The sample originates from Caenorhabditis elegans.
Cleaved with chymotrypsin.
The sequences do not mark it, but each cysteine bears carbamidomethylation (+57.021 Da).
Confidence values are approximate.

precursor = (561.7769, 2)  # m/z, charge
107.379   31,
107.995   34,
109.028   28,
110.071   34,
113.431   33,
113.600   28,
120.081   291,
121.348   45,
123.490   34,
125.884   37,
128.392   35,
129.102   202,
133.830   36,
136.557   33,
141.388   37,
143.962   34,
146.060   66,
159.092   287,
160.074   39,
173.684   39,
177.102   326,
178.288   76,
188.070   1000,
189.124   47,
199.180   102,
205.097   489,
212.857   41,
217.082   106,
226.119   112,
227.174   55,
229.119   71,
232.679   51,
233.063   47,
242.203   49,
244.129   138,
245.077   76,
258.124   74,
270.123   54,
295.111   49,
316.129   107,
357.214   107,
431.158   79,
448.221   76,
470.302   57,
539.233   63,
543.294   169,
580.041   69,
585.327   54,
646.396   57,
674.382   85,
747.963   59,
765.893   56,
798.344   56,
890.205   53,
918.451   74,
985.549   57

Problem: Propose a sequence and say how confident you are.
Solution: GFDKIIDEW
P(correct): 98%
Competing matches: none

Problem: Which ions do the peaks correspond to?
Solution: 205.097 = b2, 177.102 = a2, 120.081 = immonium F, 159.092 = immonium W, 543.294 = b5-18, 357.214 = int DKI, 316.129 = y2-18, 674.382 = b6, 431.158 = y3-18, 448.221 = b4, 918.451 = b8, 646.396 = a6

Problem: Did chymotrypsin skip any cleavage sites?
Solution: Number missed: 1, directly after F2.

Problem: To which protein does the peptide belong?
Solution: Myosin-4 (unc-54, P02566), residues 1457 to 1465.

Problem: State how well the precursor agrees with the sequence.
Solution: The calculated m/z equals 561.7769; accordingly, the error equals -0.1 ppm.